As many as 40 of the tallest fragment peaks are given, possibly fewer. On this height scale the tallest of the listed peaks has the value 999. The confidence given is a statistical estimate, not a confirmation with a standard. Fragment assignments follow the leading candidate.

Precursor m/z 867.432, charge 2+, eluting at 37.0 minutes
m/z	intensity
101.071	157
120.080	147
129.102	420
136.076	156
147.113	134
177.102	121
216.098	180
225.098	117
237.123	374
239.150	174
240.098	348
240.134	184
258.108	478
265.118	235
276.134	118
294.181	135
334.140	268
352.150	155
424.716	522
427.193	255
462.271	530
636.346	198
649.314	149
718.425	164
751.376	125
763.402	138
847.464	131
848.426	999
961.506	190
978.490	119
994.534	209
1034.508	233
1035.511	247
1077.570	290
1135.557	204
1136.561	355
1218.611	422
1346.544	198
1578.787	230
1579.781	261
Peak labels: 462.271 -> y4+, 258.108 -> int. EGA, 129.102 -> y1-H2O+, 237.123 -> a2+, 240.098 -> int. EGA-H2O, 1077.570 -> y10-CH4SO+, 334.140 -> b3-H2O+, 265.118 -> b2+, 994.534 -> y9+, 718.425 -> y7+, 101.071 -> imm(Q), 136.076 -> imm(Y), 352.150 -> b3+, 120.080 -> imm(F), 294.181 -> y2+, 147.113 -> y1+, 847.464 -> y8+
Shortlist:
  TYSLQM(ox)FEGAKPAFK - near certain, 99%
Cleavages seen: 8 of 14
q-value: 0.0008

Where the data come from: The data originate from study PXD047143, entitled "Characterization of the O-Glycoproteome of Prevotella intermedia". Organism: Prevotella intermedia ATCC 25611 = DSM 20706. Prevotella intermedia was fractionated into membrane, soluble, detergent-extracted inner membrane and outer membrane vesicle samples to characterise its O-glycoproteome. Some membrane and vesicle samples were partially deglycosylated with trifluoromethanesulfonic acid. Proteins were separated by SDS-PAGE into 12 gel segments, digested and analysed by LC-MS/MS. The sample: strain: ATCC 25611. The proteins underwent trypsin digestion. Data were collected on Orbitrap Fusion Lumos.